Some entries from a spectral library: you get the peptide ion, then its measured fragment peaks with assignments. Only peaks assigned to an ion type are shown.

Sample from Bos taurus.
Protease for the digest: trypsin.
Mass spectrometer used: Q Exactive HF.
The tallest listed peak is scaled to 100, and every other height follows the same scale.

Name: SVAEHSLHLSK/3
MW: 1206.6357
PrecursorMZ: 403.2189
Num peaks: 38
84.0812 9 Imm-K-NH3
86.0967 10 Imm-L/I
102.0548 2 Imm-E
110.0714 13 Imm-H
129.1022 17 y1-H2O
130.0862 4 y1-NH3
147.1124 9 y1
159.1126 100 a2
173.0920 6 internal-AE-CO
187.1074 17 b2
201.0868 4 internal-AE
216.1343 4 y2-H2O
234.1448 14 y2
249.0977 2 internal-EH-H2O
251.1505 1 internal-LH
258.1455 2 b3
267.1097 1 internal-EH
320.1335 2 internal-AEH-H2O
338.1459 4 internal-AEH
338.1804 4 internal-HSL
341.1840 2 y9^3
347.2299 5 y3
411.2340 25 y7^2
425.1794 2 internal-AEHS
451.2646 2 internal-SLHL
466.2707 1 y4-H2O
466.7503 5 y8-H2O^2
475.2395 1 internal-HSLH
475.7558 4 y8^2
484.2859 5 y4
502.2690 6 y9-H2O^2
511.2740 28 y9^2
560.8064 2 y10^2
579.3533 4 y5-H2O
597.3678 3 y5
666.3959 1 y6-H2O
684.4010 11 y6
821.4614 6 y7
Reliability: 99%

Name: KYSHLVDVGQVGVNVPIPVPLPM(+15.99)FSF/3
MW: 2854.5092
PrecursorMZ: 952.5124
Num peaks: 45
197.1284 18 internal-VP
211.1441 28 internal-PI
235.1078 12 y2-H2O
245.0955 66 internal-PM(+15.99)
253.1183 17 y2
271.1407 8 internal-GVN
274.1552 8 b2-H2O
294.1815 15 internal-PVP
308.1971 11 internal-PIP
370.2096 11 internal-VGVN
392.1655 24 internal-PM(+15.99)F
400.1832 7 y3
407.2656 35 internal-VPIP
455.2329 17 internal-PLPM(+15.99)
479.1965 22 internal-PM(+15.99)FS
564.2979 11 b10^2
580.2736 20 y5-CH4SO
602.2984 10 internal-PLPM(+15.99)F
613.8304 7 b11^2
617.4025 13 internal-PIPVPL
629.3340 10 b5
642.3395 13 b12^2
644.2747 100 y5
689.3318 11 internal-PLPM(+15.99)FS
691.8727 13 b13^2
728.4107 13 b6
740.3885 8 b14-NH3^2
748.8964 28 b14^2
798.4291 53 b15^2
843.4352 12 b7
846.9579 10 b16^2
854.4112 39 y7
903.4983 18 b17^2
942.5050 16 b8
1001.5617 17 b19^2
1050.5374 18 y9
1106.6324 14 b21^2
1127.5809 14 b10
1208.6326 13 b11-H2O
1226.6466 18 b11
1260.6682 15 y11
1382.7438 9 b13
1496.7712 8 b14
1595.8523 37 b15
1805.9976 19 b17
Reliability: 98%

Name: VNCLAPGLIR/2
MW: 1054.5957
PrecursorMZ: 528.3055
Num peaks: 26
86.0967 70 Imm-L/I
87.0559 3 Imm-N
143.1176 6 internal-GL-CO
157.1327 5 internal-LA-CO
169.0973 12 internal-AP
171.1133 4 internal-GL
175.1190 16 y1
185.1283 4 internal-LA
186.1241 10 a2
190.0645 4 internal-NC-CO
197.0918 12 b2-NH3
214.1184 38 b2
218.0594 12 internal-NC
278.1838 4 y5^2
288.1371 3 internal-CLA
288.2015 4 y2
300.1010 3 b3-NH3
317.1275 31 b3
331.1423 14 internal-NCL
385.1924 11 internal-CLAP
458.3086 9 y4
538.3351 5 y5-NH3
555.3604 100 y5
626.3969 46 y6
739.4766 21 y7
842.4891 42 y8
Reliability: 99%